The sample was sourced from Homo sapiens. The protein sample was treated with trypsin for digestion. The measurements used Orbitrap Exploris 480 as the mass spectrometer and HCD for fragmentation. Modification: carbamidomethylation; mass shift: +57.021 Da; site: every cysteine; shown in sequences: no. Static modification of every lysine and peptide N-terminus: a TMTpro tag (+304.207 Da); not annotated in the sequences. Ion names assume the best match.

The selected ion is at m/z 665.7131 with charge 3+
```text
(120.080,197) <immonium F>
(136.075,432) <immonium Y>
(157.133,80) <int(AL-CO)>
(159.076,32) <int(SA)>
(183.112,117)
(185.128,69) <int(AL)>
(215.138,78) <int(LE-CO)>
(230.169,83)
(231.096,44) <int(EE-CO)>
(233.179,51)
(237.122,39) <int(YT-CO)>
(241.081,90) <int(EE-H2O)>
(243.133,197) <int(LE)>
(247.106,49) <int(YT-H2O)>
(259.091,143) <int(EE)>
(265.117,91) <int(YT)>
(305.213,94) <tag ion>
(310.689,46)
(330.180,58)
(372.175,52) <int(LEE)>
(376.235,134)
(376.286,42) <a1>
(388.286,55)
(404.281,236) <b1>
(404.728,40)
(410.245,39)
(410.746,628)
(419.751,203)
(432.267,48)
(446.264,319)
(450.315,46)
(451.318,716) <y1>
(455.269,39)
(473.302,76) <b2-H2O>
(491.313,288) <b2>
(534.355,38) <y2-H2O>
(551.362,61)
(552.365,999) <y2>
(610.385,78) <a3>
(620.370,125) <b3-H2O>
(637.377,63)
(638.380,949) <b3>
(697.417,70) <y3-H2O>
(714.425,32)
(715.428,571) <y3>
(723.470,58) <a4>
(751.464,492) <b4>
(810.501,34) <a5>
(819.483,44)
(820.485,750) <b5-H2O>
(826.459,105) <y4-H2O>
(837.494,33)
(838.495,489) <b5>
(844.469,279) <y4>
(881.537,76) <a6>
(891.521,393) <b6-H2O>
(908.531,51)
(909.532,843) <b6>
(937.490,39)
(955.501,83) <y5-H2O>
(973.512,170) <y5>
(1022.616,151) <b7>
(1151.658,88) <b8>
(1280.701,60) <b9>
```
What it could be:
  VSFLSALEEYTK [0.99]
Mass error: -2.3 ppm
From protein: Apolipoprotein A-I (APOA1, P02647)
Residues: 251-262
Taxon: Homo sapiens
Order not shown by the fragments: none